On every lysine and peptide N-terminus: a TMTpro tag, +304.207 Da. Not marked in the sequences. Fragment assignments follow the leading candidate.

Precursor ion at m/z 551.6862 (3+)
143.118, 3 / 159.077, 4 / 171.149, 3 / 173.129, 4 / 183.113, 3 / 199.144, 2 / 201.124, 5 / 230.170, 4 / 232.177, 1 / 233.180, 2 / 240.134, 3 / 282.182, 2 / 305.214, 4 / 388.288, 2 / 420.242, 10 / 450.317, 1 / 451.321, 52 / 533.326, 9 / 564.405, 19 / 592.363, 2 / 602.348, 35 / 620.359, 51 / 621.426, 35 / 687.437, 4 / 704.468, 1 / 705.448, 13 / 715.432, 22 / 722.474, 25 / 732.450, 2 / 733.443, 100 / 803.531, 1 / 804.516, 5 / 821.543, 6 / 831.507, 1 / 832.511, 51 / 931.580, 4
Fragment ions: 451.32 [y1 +K]; 564.41 [y2 +L]; 621.43 [y3 +G]; 722.47 [y4 +T]; 821.54 [y5 +V]; 420.24 [b1 +D]; 533.33 [b2 +L]; 620.36 [b3 +S]; 733.44 [b4 +L]; 832.51 [b5 +V]; 931.58 [b6 +V]; 704.47 [y4-18]; 705.45 [y4-17]; 803.53 [y5-18]; 804.52 [y5-17]; 602.35 [b3-18]; 715.43 [b4-18]; 592.36 [a3]; 159.08 [internal TG]; 171.15 [internal VV-28]; 173.13 [internal LS-28]; 183.11 [internal LS-18]; 199.14 [internal VV]; 201.12 [internal LS]; 305.21 [whole tag]
Peptide matches:
* DLSLVVTGLK [almost certain]
Modifications: only the fixed ones
Molecular formula: C63[13C]14H135N13[15N]4O21
Calculated mass: 1652.0370 Da
Share of listed intensity explained: 95%
Cleavages seen: 9 of 9
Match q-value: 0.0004
Source protein: Titin (TTN, Q8WZ42)

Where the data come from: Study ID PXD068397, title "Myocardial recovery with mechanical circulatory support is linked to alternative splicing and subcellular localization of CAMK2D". Derived from Homo sapiens. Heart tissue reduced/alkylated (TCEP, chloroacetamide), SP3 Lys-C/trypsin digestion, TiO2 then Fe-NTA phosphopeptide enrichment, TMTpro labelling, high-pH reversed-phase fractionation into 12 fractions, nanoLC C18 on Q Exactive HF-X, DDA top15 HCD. The peptides come from proteins digested with trypsin. The mass spectrometer used for acquisition was Q Exactive HF-X. Fragments with a clear isotope pattern were recalculated as singly charged ions.